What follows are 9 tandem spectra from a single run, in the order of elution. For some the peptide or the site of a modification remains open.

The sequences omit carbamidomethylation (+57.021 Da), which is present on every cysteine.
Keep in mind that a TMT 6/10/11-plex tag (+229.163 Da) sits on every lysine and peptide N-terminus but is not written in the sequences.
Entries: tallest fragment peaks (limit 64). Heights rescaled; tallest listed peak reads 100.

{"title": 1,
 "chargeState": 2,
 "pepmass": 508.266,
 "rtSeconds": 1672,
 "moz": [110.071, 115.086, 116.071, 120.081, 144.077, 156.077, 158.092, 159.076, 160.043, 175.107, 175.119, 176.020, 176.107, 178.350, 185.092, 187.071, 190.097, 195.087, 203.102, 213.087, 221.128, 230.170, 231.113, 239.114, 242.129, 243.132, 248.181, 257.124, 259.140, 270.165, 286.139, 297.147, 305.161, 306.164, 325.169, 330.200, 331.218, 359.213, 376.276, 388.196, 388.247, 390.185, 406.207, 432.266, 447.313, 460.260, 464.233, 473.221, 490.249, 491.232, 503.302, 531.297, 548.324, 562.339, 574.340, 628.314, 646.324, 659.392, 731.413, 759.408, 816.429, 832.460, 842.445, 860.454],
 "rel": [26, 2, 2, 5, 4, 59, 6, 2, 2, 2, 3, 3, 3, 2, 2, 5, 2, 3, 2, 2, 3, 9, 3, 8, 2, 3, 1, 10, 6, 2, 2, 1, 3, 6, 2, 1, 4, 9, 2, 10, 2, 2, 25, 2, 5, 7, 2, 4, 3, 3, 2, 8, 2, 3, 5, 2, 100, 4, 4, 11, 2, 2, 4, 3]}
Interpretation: ETADITH (almost certain, 98%)
Interpreted peaks:
| m/z | ion |
|---|---|
| 110.07 | imm. H |
| 156.08 | y1 |
| 159.08 | internal-AD-CO |
| 187.07 | internal-AD |
| 230.17 | tag ion |
| 239.11 | y2-H2O |
| 257.12 | y2 |
| 331.22 | a1 |
| 359.21 | b1 |
| 432.27 | a2 |
| 460.26 | b2 |
| 503.30 | a3 |
| 531.30 | b3 |
| 628.31 | b4-H2O |
| 646.32 | b4 |
| 731.41 | a5 |
| 759.41 | b5 |
| 832.46 | a6 |
| 842.45 | b6-H2O |
| 860.45 | b6 |

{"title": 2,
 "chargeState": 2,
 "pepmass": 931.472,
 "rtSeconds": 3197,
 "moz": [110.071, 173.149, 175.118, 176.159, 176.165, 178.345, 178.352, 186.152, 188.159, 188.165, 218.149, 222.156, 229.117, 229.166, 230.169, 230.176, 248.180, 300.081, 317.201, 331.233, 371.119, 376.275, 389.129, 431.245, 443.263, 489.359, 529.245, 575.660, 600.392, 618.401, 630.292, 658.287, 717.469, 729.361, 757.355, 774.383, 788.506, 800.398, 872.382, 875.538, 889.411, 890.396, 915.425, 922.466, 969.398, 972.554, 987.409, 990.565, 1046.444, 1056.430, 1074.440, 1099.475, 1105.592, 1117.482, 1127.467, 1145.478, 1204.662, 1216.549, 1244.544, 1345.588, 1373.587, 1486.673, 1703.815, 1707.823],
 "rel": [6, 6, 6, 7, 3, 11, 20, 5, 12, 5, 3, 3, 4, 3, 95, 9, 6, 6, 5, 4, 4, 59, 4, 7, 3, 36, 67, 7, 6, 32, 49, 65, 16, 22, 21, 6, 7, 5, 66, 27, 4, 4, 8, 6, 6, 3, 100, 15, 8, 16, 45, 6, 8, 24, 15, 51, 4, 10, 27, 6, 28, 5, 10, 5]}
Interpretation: SD[-18.0106]DEVDDSAVELK (about even, 45%) or SDD[-18.0106]EVDDSAVELK (about even, 45%)
Interpreted peaks for the leading candidate:
| m/z | ion |
|---|---|
| 229.12 | internal-EV |
| 230.17 | tag ion |
| 317.20 | b1 |
| 376.28 | y1 |
| 389.13 | internal-DDSA |
| 489.36 | y2 |
| 529.25 | b3 |
| 600.39 | y3-H2O |
| 618.40 | y3 |
| 630.29 | a4 |
| 658.29 | b4 |
| 717.47 | y4 |
| 729.36 | a5 |
| 757.36 | b5 |
| 788.51 | y5 |
| 872.38 | b6 |
| 875.54 | y6 |
| 922.47 | prec-H2O^2 |
| 969.40 | b7-H2O |
| 972.55 | y7-H2O |
| 987.41 | b7 |
| 990.57 | y7 |
| 1046.44 | a8 |
| 1056.43 | b8-H2O |
| 1074.44 | b8 |
| 1105.59 | y8 |
| 1117.48 | a9 |
| 1127.47 | b9-H2O |
| 1145.48 | b9 |
| 1204.66 | y9 |
| 1216.55 | a10 |
| 1244.54 | b10 |
| 1345.59 | a11 |
| 1373.59 | b11 |
| 1486.67 | b12 |

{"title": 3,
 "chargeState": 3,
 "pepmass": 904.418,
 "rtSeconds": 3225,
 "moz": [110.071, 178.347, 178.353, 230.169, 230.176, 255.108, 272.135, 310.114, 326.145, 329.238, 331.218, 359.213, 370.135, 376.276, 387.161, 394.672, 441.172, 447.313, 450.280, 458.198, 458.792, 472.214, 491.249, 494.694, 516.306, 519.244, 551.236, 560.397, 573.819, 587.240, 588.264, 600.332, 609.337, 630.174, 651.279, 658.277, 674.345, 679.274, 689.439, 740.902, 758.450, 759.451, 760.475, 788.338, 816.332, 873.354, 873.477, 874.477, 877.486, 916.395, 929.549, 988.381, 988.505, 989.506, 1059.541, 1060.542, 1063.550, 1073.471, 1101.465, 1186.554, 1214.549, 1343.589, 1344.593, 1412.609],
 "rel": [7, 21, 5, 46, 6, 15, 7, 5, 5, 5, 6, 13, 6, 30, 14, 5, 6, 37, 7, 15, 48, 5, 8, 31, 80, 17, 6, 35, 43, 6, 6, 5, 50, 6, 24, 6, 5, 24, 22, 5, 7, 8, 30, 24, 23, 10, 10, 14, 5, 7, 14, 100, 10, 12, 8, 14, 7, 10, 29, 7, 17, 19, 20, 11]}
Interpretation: DAMEQCHNYN[+0.9840]ARLCAERSVR as its M+1 isotope (less likely, 25%)
Interpreted peaks:
| m/z | ion |
|---|---|
| 110.07 | imm. H |
| 230.17 | tag ion |
| 551.24 | b7^2 |
| 573.82 | y9^2 |
| 600.33 | y10-H2O^2 |
| 609.34 | y10^2 |
| 1073.47 | y17-H2O^2 |
| 1101.47 | b7 |

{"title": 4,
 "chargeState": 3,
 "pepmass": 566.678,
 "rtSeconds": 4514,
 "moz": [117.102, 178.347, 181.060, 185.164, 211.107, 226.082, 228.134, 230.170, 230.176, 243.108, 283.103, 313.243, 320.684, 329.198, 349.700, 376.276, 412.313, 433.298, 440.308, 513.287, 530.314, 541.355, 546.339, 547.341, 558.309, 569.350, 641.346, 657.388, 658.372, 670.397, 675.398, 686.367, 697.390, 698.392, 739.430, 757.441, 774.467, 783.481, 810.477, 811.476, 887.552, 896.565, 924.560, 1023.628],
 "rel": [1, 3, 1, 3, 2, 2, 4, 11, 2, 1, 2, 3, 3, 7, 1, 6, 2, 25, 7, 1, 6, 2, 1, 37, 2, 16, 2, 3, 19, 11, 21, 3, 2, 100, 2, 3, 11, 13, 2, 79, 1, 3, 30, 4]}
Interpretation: PIEEIIVQNGK (almost certain, 99%)
Interpreted peaks:
| m/z | ion |
|---|---|
| 228.13 | internal-VQ |
| 230.17 | tag ion |
| 243.11 | internal-QN |
| 376.28 | y1 |
| 412.31 | a2 |
| 433.30 | y2 |
| 440.31 | b2 |
| 530.31 | y3-NH3 |
| 541.36 | a3 |
| 547.34 | y3 |
| 569.35 | b3 |
| 657.39 | y4-H2O |
| 658.37 | y4-NH3 |
| 670.40 | a4 |
| 675.40 | y4 |
| 698.39 | b4 |
| 757.44 | y5-NH3 |
| 774.47 | y5 |
| 783.48 | a5 |
| 811.48 | b5 |
| 887.55 | y6 |
| 896.57 | a6 |
| 924.56 | b6 |
| 1023.63 | b7 |

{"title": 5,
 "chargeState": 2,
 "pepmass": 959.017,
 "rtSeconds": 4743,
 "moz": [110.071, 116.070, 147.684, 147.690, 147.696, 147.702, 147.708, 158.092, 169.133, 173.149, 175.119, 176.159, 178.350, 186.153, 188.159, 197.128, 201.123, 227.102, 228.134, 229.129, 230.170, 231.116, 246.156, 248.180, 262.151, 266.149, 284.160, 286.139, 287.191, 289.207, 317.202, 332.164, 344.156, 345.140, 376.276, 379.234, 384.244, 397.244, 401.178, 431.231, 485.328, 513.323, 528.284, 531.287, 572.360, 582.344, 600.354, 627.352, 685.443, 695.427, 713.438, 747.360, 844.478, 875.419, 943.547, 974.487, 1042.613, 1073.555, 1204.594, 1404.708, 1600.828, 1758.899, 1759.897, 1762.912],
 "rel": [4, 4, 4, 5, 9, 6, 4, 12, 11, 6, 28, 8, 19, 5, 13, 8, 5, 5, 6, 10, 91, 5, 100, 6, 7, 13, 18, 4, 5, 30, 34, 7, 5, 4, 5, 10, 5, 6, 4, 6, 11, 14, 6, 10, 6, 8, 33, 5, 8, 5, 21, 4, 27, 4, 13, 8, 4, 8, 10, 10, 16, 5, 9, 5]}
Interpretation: SPVSIMVVQSEIGDAR (almost certain, 99%)
Interpreted peaks:
| m/z | ion |
|---|---|
| 158.09 | y1-NH3 |
| 169.13 | internal-PV-CO |
| 175.12 | y1 |
| 197.13 | internal-PV |
| 201.12 | internal-SI |
| 228.13 | internal-VQ |
| 229.13 | y2-NH3 |
| 230.17 | tag ion |
| 231.12 | internal-MV |
| 246.16 | y2 |
| 266.15 | internal-PVS-H2O |
| 284.16 | internal-PVS |
| 286.14 | internal-IGD |
| 289.21 | a1 |
| 317.20 | b1 |
| 332.16 | internal-SIM |
| 344.16 | y3-NH3 |
| 345.14 | internal-QSE |
| 397.24 | internal-PVSI |
| 401.18 | y4-NH3 |
| 431.23 | internal-VSIM |
| 485.33 | a3 |
| 513.32 | b3 |
| 528.28 | internal-PVSIM |
| 531.29 | y5 |
| 572.36 | a4 |
| 582.34 | b4-H2O |
| 600.35 | b4 |
| 627.35 | internal-PVSIMV |
| 685.44 | a5 |
| 695.43 | b5-H2O |
| 713.44 | b5 |
| 747.36 | y7 |
| 844.48 | b6 |
| 875.42 | y8 |
| 943.55 | b7 |
| 974.49 | y9 |
| 1042.61 | b8 |
| 1073.56 | y10 |
| 1204.59 | y11 |
| 1404.71 | y13 |
| 1600.83 | y15 |

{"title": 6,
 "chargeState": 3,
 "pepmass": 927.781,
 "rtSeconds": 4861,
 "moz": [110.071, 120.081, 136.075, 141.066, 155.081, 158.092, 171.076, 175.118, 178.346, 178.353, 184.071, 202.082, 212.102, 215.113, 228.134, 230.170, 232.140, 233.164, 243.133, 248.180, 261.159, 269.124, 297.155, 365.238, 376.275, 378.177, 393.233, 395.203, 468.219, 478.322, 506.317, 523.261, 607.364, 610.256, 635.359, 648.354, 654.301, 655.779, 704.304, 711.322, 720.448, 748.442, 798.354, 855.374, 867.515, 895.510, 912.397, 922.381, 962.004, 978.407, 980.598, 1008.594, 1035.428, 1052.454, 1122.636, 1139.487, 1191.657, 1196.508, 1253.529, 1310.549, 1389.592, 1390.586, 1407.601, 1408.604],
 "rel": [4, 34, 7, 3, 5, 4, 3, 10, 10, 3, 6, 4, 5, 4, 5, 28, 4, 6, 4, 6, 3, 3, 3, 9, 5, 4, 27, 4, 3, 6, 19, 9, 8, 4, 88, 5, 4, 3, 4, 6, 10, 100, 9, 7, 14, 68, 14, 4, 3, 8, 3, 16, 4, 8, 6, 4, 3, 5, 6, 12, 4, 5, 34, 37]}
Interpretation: none found

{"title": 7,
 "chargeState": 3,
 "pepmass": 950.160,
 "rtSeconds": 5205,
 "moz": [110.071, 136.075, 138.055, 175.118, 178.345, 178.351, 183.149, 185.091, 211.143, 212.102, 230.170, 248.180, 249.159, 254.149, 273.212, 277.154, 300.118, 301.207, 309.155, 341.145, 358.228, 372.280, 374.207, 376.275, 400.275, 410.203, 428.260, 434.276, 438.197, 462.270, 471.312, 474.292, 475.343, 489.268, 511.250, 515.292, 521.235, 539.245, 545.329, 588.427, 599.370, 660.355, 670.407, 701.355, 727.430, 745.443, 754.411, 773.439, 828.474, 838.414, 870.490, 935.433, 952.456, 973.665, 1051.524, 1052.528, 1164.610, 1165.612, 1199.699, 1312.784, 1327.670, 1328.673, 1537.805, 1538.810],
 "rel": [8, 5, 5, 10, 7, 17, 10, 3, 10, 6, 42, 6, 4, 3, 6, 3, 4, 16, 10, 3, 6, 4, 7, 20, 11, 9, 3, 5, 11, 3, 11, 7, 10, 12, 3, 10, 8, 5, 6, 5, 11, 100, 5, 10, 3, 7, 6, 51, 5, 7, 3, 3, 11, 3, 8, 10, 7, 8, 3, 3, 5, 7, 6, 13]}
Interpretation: PFADIPPNETPLYLVNHGESGPVR (almost certain, 99%)
Interpreted peaks:
| m/z | ion |
|---|---|
| 110.07 | imm. H |
| 136.08 | imm. Y |
| 175.12 | y1 |
| 183.15 | internal-IP-CO |
| 211.14 | internal-IP |
| 212.10 | internal-PN |
| 230.17 | tag ion |
| 249.16 | internal-LY-CO |
| 254.15 | internal-GPV |
| 277.15 | internal-LY |
| 309.16 | internal-PPN |
| 341.15 | internal-PNE |
| 374.21 | internal-PLY |
| 428.26 | y4 |
| 438.20 | internal-PPNE |
| 474.29 | b2 |
| 515.29 | y5 |
| 539.25 | internal-PPNET |
| 545.33 | b3 |
| 660.36 | b4 |
| 701.36 | y7 |
| 745.44 | a5 |
| 773.44 | b5 |
| 838.41 | y8 |
| 870.49 | b6 |
| 935.43 | y9-NH3 |
| 952.46 | y9 |
| 1051.52 | y10 |
| 1052.53 | y10 iso1 |
| 1164.61 | y11 |
| 1165.61 | y11 iso1 |
| 1327.67 | y12 |
| 1328.67 | b23-H2O^2 |
| 1537.81 | y14 |

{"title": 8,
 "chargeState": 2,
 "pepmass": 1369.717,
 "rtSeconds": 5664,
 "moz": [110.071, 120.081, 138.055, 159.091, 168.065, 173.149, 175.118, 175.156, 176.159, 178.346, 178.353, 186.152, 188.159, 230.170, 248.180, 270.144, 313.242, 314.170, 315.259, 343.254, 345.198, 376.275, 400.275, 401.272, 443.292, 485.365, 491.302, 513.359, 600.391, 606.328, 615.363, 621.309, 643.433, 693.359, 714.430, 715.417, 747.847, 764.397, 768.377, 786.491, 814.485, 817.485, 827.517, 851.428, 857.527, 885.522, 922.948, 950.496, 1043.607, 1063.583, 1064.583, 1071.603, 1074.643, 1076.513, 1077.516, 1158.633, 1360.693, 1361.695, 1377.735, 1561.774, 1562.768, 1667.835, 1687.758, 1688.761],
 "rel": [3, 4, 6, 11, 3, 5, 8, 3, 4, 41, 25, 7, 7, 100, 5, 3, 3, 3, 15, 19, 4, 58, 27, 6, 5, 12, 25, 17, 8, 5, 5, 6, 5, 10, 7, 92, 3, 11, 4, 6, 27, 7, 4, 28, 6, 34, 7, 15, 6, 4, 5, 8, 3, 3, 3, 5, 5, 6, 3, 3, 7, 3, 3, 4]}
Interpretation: LGISDVAWSSDSNLLVSASDDK as its M+1 isotope (almost certain, 99%)
Interpreted peaks:
| m/z | ion |
|---|---|
| 159.09 | imm. W |
| 230.17 | tag ion |
| 315.26 | a1 |
| 343.25 | b1 |
| 376.28 | y1 |
| 400.28 | b2 |
| 485.37 | a3 |
| 491.30 | y2 |
| 513.36 | b3 |
| 600.39 | b4 |
| 606.33 | y3 |
| 693.36 | y4 |
| 715.42 | b5 |
| 764.40 | y5 |
| 786.49 | a6 |
| 814.49 | b6 |
| 851.43 | y6 |
| 857.53 | a7 |
| 885.52 | b7 |
| 950.50 | y7 |
| 1043.61 | a8 |
| 1063.58 | y8 |
| 1064.58 | y8 iso1 |
| 1071.60 | b8 |
| 1158.63 | b9 |
| 1360.69 | b11 |
| 1361.70 | b11 iso1 |
| 1377.74 | y11 |
| 1561.77 | b13 |
| 1562.77 | y13-NH3 |

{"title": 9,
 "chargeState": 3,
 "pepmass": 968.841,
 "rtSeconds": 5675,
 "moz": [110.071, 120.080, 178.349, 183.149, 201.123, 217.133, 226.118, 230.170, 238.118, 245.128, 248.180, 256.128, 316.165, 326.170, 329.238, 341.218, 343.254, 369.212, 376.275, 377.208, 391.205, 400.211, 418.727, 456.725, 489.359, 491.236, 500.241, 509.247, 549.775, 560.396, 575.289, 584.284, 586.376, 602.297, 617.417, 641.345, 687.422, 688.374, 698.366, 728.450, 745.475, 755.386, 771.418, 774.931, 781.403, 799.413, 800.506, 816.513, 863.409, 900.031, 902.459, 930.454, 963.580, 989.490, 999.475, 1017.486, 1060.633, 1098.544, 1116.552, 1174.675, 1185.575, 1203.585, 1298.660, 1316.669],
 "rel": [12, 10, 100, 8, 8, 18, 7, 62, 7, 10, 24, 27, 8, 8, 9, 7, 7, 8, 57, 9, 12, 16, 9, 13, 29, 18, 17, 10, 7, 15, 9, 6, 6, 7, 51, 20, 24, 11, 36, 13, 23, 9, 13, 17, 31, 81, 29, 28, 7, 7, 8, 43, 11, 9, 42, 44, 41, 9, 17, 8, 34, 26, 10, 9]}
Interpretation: VSN[-17.0265]GAGTMSVSLVADENPFAQGALK (more likely than not, 70%)
Interpreted peaks:
| m/z | ion |
|---|---|
| 120.08 | imm. F |
| 201.12 | internal-SL |
| 217.13 | internal-PF-CO |
| 230.17 | tag ion |
| 245.13 | internal-PF |
| 316.17 | internal-PFA |
| 329.24 | b1 |
| 376.28 | y1 |
| 489.36 | y2 |
| 560.40 | y3 |
| 617.42 | y4 |
| 641.35 | b5 |
| 698.37 | b6 |
| 728.45 | y5-NH3 |
| 745.48 | y5 |
| 771.42 | a7 |
| 781.40 | b7-H2O |
| 799.41 | b7 |
| 816.51 | y6 |
| 902.46 | a8 |
| 930.45 | b8 |
| 963.58 | y7 |
| 989.49 | a9 |
| 999.48 | b9-H2O |
| 1017.49 | b9 |
| 1060.63 | y8 |
| 1098.54 | b10-H2O |
| 1116.55 | b10 |
| 1174.68 | y9 |
| 1185.58 | b11-H2O |
| 1203.59 | b11 |
| 1298.66 | b12-H2O |
| 1316.67 | b12 |

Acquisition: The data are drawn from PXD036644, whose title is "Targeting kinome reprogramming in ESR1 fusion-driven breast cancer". The study's record names Homo sapiens and Mus musculus. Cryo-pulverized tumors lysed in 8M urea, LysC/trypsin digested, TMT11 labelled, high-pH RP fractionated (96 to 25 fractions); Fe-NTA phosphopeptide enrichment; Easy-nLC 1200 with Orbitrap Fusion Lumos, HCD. The sample: material: patient-derived xenograft tumor; clinical group: ER-positive breast cancer; fraction: 04. Proteolysis: trypsin. Peptide fragmentation: HCD.